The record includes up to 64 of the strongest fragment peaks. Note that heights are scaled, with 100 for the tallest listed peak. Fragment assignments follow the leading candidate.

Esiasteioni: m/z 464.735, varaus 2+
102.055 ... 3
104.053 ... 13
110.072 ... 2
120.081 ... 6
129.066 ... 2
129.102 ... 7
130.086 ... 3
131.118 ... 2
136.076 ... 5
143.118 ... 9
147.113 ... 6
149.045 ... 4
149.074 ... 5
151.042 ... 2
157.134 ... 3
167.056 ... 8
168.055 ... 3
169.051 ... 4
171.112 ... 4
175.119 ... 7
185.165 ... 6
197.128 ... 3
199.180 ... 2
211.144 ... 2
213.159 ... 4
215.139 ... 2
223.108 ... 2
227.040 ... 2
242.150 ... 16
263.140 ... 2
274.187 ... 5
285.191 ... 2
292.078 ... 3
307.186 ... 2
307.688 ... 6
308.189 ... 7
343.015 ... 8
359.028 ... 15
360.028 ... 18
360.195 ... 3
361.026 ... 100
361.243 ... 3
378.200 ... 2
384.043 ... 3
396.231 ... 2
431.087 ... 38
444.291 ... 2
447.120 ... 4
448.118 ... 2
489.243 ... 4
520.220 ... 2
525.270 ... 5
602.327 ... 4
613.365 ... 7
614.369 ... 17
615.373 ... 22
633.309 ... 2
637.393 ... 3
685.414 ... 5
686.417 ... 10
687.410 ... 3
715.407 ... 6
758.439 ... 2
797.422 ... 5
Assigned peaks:
147.113 y1 +K
361.243 y3 +TI
637.393 y5 +YL
797.422 y6 +C(cam)
292.078 b2 +MC(cam)
129.102 y1-H2O
130.086 y1-NH3
104.053 M immonium
136.076 Y immonium
Match: MC(cam)YLTIK
Probability: 0.90
Modified residues: carbamidomethylation on C2
Monoisotopic mass: 927.4558 Da
Matched intensity: 10%
Cleavages seen: 4 of 6
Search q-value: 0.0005
Precursor neutral mass: 927.455 Da
Order not fixed by the main ion series: Y3-L4, T5-I6

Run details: The biological material was derived from Homo sapiens. The sample: strain: U2OS; material: cells. The proteins underwent trypsin digestion. Instrument: Q Exactive.